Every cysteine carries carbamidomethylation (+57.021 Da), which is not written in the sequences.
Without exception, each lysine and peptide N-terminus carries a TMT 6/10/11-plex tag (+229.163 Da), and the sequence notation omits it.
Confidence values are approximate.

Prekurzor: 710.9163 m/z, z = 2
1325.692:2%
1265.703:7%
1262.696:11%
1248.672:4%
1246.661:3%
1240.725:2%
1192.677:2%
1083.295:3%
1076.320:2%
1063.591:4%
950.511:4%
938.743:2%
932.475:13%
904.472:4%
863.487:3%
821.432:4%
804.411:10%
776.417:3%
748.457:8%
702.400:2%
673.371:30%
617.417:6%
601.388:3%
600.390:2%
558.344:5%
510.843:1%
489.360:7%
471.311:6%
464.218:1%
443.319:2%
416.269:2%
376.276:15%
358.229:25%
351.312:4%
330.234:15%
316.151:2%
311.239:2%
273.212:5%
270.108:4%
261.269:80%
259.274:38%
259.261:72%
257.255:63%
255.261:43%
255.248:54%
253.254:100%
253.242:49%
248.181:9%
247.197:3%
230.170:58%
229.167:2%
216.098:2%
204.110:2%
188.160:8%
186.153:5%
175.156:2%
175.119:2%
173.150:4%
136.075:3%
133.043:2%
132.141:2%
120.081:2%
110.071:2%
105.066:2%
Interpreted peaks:
  376.276 y1 +K
  489.360 y2 +I
  617.417 y3 +Q
  748.457 y4 +M
  863.487 y5 +D
  950.511 y6 +S
  1063.591 y7 +L
  358.229 b1 +Q
  471.311 b2 +L
  558.344 b3 +S
  673.371 b4 +D
  804.411 b5 +M
  932.475 b6 +Q
  600.390 y3-NH3
  330.234 a1
  443.319 a2
  776.417 a5
  904.472 a6
  702.400 p-NH3^2
  230.170 cleaved tag
First choice: QLSDMQIK (firm, 99%)
Chemical formula: C56[13C]8H111N13[15N]2O18S
Matched intensity: 27%
From protein: Myosin heavy chain (MGAL_10B062845, A0A8B6EPW8)
Taxon: Mytilus galloprovincialis
Stretches of unproven order: none

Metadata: Species of origin: Mytilus galloprovincialis. Experimental condition: material: oocytes; multiplexed conditions: seawater control, DMSO 1.5 M, ethylene glycol 1.5 M, each cryoprotectant with flash freezing or monitored slow freezing; fraction: 6. Digestion was done with trypsin. The experiment used LTQ Orbitrap Elite as its mass spectrometer.